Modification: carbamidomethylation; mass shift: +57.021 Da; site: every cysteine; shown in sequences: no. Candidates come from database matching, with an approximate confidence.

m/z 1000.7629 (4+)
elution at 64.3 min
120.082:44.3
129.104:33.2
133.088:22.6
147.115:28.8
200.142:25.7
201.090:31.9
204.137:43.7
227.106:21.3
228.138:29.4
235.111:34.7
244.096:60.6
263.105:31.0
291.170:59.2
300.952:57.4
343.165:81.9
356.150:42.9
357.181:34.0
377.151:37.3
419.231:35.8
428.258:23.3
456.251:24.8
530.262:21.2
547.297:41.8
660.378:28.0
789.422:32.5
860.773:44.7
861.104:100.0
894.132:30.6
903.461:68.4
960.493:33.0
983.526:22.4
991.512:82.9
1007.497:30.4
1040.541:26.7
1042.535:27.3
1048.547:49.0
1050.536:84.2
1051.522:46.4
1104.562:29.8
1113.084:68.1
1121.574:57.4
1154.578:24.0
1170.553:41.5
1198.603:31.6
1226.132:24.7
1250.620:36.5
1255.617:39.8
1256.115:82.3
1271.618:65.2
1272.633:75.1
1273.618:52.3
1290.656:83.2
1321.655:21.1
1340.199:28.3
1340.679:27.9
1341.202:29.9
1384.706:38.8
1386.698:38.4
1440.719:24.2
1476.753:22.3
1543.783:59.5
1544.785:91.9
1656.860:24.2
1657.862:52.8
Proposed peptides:
#1 LNM(+15.99)DYLDALVLHRPDTLVEPEEVAEAFNELQQSGK: 0.98
Mass error: +16.3 ppm; Share of listed intensity explained: 43%; Bonds covered: 16 of 34; Species: Carnobacterium maltaromaticum; Observed mass: 3999.022 Da; Order taken from the database: L1-N2, M3-E19, P20-E21
Explained peaks: 120.082: F immonium, 129.104: y_1-H2O, 147.115: y_1, 200.142: a_2, 204.137: y_2, 228.138: b_2, 291.170: y_3, 356.150: int(EPE), 357.181: int(NEL), 419.231: y_4, 530.262: y_5-NH3, 547.297: y_5, 660.378: y_6, 789.422: y_7, 860.773: b_22³⁺, 861.104: b_22³⁺ isotope, 903.461: y_8, 960.493: b_25³⁺, 1050.536: y_9, 1104.562: b_19-NH3²⁺, 1113.084: b_19²⁺, 1121.574: y_10, 1226.132: b_21²⁺, 1250.620: y_11, 1290.656: b_22²⁺, 1321.655: y_12, 1340.199: b_23²⁺

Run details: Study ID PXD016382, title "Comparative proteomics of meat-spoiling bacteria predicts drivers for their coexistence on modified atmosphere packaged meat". Sample details: material: bacterial cells; medium: meat simulation medium; time: exponential growth phase. Proteins were digested with trypsin. Which instrument and fragmentation? Q Exactive HF-X and HCD.